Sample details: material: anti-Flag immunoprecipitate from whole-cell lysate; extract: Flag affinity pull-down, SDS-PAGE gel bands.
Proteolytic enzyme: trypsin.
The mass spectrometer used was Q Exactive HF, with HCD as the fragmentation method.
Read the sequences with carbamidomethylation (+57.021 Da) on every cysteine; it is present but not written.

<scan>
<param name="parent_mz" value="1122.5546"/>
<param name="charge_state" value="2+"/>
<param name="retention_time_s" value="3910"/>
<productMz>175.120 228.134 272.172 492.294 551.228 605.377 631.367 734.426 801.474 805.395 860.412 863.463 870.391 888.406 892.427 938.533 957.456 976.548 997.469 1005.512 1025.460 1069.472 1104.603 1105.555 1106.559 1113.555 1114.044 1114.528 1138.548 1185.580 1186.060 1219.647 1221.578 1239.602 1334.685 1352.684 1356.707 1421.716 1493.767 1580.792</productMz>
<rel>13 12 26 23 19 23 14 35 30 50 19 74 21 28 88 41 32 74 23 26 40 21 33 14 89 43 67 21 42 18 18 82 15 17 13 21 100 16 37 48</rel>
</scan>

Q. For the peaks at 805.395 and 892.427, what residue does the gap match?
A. The gap is 87.032, which matches serine (S), residue mass 87.032.

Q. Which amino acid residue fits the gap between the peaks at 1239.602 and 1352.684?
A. The match is leucine or isoleucine (L/I): gap 113.082, residue mass 113.084.

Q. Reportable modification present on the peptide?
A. None.

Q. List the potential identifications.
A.
1. LCNYLSHHLTISPQSGNFR [99%]

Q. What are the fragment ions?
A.
ion	m/z
y1	175.120
b4	551.228
y7	805.395
a7	860.412
b7-18	870.391
b7	888.406
y8	892.427
a8	997.469
y9	1005.512
b8	1025.460
y10	1106.559
parent-18(2+)	1113.555
parent-17(2+)	1114.044
b9	1138.548
y11	1219.647
b10-18	1221.578
b10	1239.602
b11-18	1334.685
b11	1352.684
y12	1356.707
b12-18	1421.716
y13	1493.767
y14	1580.792

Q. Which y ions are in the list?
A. y1, y7, y8, y9, y10, y11, y12, y13 and y14.

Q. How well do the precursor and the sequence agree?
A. With a calculated m/z of 1122.5526, the error comes to +1.8 ppm.